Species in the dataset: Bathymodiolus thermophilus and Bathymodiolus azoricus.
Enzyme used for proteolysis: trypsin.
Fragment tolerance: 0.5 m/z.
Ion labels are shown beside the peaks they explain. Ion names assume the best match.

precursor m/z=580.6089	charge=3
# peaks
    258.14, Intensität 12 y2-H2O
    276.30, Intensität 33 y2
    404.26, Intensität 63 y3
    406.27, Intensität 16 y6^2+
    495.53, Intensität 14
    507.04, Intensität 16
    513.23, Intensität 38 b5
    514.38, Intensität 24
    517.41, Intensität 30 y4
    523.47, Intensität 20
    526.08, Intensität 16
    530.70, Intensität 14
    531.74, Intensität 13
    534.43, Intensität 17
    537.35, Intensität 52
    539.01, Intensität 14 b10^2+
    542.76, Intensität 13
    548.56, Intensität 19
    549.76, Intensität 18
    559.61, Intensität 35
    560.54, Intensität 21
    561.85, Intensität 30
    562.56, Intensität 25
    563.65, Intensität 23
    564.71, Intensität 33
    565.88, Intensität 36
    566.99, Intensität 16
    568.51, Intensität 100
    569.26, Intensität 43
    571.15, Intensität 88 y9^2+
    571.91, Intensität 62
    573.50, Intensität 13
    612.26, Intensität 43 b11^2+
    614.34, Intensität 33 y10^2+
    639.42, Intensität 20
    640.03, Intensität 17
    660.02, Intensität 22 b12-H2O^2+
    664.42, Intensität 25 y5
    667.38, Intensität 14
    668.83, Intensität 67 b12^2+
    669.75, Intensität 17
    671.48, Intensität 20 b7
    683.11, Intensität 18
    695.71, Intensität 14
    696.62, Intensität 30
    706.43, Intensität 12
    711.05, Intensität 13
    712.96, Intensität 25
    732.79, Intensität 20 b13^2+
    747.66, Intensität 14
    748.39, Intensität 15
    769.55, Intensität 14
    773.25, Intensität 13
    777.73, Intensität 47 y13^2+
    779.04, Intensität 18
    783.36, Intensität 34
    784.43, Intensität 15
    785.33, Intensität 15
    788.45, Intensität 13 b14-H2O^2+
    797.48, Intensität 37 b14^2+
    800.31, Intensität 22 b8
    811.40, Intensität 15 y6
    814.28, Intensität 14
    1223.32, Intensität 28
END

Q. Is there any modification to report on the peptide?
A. Yes, list oxidation on M10.

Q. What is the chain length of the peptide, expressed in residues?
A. Number of residues: 15.

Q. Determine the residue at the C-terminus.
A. That is lysine (K).

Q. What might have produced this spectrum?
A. QGDIVSAEEM[Oxidation]FLQEK
Probability: 99%

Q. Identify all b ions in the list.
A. b5, b7, b8, b10, b11, b12, b13 and b14.

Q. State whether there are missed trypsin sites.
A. Missed cleavages: none.